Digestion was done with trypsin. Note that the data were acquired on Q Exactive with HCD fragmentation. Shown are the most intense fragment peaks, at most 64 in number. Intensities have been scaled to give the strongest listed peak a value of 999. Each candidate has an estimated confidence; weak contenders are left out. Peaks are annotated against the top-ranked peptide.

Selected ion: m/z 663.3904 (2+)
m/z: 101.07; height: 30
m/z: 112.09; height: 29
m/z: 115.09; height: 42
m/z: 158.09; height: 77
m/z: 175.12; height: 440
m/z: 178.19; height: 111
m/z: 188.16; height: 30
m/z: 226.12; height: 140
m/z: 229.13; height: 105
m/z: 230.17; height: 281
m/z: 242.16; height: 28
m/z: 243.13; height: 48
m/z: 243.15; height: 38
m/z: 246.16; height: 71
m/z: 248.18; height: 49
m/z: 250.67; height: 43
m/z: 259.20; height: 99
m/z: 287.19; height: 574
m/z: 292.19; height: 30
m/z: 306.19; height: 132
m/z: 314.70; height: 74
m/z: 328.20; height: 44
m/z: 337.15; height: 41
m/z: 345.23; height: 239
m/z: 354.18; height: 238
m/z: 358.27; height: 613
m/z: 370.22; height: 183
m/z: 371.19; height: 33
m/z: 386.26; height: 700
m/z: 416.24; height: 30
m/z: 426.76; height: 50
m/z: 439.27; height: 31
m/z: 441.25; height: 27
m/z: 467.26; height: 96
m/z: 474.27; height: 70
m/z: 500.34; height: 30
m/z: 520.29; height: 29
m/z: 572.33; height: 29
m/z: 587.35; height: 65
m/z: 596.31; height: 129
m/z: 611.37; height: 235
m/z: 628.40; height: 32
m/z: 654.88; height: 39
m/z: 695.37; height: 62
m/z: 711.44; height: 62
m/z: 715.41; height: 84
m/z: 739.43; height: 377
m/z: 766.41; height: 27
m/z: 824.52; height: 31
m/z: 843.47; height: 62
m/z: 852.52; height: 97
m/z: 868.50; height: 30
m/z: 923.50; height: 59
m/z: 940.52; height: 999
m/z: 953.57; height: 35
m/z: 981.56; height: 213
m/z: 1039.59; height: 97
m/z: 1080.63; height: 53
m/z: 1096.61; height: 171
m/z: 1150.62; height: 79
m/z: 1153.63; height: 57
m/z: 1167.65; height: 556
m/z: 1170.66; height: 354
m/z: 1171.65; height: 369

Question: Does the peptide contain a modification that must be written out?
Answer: Yes, record a TMT 6/10/11-plex tag on the N-terminus.

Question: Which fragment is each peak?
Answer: 175.12 = y1; 246.16 = y2; 345.23 = y3; 474.27 = y4; 587.35 = y5; 715.41 = y6; 843.47 = y7; 940.52 = y8; 1039.59 = y9; 520.29 = y9²⁺; 287.19 = b1; 386.26 = b2; 611.37 = b4; 739.43 = b5; 852.52 = b6; 981.56 = b7; 1080.63 = b8; 158.09 = y1-NH3; 229.13 = y2-NH3; 328.20 = y3-NH3; 923.50 = y8-NH3; 259.20 = a1; 358.27 = a2; 711.44 = a5; 824.52 = a6; 953.57 = a7; 654.88 = precursor-NH3²⁺; 226.12 = internal PQ; 243.13 = internal IE; 354.18 = internal PQQ; 371.19 = internal QIE; 467.26 = internal PQQI; 596.31 = internal PQQIE; 695.37 = internal PQQIEV; 101.07 = imm Q; 112.09 = imm R-NH3; 230.17 = tag ion

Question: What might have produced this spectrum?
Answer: [TMT6plex]-GVPQQIEVAR (confident, 99%)

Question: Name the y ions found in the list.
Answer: y1, y2, y3, y4, y5, y6, y7, y8 and y9.

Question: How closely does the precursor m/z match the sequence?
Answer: The m/z calculates to 663.3906, so the error is -0.3 ppm.

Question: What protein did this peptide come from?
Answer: Far upstream element-binding protein 3 (FUBP3, Q96I24), residues 409 to 418.